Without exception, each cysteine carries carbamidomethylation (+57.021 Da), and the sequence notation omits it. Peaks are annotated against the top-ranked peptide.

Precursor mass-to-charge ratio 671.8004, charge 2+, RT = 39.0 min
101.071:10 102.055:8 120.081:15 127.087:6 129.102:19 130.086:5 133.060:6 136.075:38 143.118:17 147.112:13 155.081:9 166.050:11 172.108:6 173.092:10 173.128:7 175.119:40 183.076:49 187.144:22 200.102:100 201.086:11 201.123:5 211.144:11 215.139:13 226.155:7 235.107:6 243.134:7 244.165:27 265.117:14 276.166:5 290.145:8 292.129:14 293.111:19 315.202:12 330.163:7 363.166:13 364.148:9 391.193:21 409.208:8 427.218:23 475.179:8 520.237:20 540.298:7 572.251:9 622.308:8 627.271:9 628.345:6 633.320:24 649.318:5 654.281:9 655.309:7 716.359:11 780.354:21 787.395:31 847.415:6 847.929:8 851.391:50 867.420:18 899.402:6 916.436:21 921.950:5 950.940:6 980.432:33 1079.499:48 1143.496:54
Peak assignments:
  175.119 y1
  290.145 y2
  391.193 y3
  520.237 y4
  633.320 y5
  780.354 y6
  851.391 y7
  980.432 y8
  1143.496 y9
  572.251 y9^2
  200.102 b2
  363.166 b3
  716.359 y6-64
  787.395 y7-64
  916.436 y8-64
  1079.499 y9-64
  627.271 y10-18^2
  183.076 b2-17
  475.179 b4-17
  172.108 a2
  173.092 int EA-28
  201.086 int EA
  215.139 int LE-28
  243.134 int LE
  265.117 int YE-28
  292.129 int QY
  293.111 int YE
  364.148 int YEA
  101.071 imm Q
  102.055 imm E
  136.075 imm Y
Peptide call: AQYEAM(+15.99)LETN(+0.98)R
ID confidence: firm, 99%
Alternatives: none close
Chemical formula: C55H87N15O22S | Theoretical neutral mass: 1341.5871 Da | Precursor mass error: -0.6 ppm | Intensity explained: 69% | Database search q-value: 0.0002 | Organism: Homo sapiens

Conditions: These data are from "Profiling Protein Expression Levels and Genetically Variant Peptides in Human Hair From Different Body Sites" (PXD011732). Origin (species): Homo sapiens. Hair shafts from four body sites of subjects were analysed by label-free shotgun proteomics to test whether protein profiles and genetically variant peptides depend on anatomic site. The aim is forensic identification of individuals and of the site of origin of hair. enzyme=trypsin. Note that the data were acquired on Q Exactive with HCD fragmentation.